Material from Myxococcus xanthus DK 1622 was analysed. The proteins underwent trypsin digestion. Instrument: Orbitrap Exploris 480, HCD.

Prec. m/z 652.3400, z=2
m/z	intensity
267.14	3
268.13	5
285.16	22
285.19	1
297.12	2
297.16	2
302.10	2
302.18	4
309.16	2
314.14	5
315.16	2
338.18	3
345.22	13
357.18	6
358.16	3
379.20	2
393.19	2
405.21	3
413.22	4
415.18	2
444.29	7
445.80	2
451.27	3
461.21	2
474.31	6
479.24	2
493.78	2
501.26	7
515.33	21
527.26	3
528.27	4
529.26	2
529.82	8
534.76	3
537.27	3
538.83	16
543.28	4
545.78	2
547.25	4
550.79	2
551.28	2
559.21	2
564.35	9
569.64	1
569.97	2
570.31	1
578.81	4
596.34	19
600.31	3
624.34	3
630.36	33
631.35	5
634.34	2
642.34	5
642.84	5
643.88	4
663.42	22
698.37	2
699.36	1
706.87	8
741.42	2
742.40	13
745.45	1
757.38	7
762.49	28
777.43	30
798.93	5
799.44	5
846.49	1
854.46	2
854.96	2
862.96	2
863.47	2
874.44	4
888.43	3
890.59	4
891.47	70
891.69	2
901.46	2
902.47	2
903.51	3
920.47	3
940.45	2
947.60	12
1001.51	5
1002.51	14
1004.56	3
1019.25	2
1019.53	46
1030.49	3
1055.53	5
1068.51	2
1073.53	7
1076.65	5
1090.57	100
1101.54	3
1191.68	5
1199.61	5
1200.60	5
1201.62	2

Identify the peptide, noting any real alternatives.
NVAQNFDAVVAR
P(correct): 0.99

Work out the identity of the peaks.
1090.57: y10
891.47: y8
1019.53: y9
630.36: y6
777.43: y7
285.16: b3
515.33: y5
1002.51: y9-NH3
345.22: y3
501.26: y9-H2O++
444.29: y4
1073.53: y10-NH3
268.13: b3-NH3
314.14: internal AQN
874.44: y8-NH3
413.22: b4
537.27: y10-NH3++
267.14: b3-H2O
545.78: y10++
461.21: internal AQNF
Likely interfering peptide: IDEGKVVLLYR, charge 2, m/z 652.88; its peaks: y2 338.18, b4 415.18, y3 451.27, b5 543.28, y4 564.35, b6 642.34, y5 663.42, b7 741.42, y6 762.49, y7 890.59, y8 947.60, y9 1076.65, y10 1191.68